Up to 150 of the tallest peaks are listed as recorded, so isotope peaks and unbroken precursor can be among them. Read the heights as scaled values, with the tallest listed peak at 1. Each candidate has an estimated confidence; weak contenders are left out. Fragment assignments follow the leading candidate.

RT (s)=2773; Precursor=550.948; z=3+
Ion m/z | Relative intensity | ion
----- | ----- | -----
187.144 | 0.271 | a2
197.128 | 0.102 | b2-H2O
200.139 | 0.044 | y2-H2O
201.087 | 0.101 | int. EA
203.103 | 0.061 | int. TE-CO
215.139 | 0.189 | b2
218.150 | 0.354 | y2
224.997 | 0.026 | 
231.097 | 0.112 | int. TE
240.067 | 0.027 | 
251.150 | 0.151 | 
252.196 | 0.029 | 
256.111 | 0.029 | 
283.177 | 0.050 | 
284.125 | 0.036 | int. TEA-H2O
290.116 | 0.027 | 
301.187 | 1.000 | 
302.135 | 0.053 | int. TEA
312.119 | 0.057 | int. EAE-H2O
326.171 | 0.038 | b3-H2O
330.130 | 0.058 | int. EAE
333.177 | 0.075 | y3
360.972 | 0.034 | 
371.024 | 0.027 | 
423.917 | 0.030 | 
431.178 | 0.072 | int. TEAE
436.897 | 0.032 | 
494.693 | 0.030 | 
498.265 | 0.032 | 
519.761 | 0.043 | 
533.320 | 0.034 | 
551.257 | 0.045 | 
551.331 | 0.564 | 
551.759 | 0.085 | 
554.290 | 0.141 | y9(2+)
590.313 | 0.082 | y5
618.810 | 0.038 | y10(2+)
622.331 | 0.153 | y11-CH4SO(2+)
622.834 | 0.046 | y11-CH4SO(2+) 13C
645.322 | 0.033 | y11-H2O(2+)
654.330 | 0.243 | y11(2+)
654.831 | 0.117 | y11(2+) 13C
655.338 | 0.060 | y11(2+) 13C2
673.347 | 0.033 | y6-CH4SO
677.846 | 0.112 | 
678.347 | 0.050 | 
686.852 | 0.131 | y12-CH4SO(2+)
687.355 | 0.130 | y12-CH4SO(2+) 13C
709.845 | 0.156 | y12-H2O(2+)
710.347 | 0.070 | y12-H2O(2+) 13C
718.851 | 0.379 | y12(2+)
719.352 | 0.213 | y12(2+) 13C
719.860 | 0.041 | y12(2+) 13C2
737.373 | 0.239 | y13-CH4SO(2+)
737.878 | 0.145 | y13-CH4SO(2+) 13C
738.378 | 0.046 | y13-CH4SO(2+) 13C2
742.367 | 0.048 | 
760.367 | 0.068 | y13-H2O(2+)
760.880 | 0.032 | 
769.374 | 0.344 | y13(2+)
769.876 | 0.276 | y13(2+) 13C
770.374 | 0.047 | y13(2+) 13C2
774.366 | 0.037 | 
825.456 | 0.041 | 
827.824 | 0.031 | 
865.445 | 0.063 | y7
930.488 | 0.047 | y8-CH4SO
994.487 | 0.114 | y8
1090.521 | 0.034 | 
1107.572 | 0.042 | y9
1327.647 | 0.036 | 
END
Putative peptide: LTEAEIEKM[+15.9949]KEDAK
ID confidence: confident
Next best: none found
Modified residues: oxidation on M9; Monoisotopic mass: 1649.8182 Da; Explained intensity: 65%; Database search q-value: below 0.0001; Protein match: Chaperone protein DnaK (dnaK, Q8KEP3); Taxon: Chlorobaculum tepidum; Precursor neutral mass: 1649.822 Da

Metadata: Organism: Chlorobaculum tepidum TLS. Recorded for this sample: material: whole cell lysate; time: 40 hours post incubation. The proteins underwent trypsin digestion. Fragment ions were generated by HCD.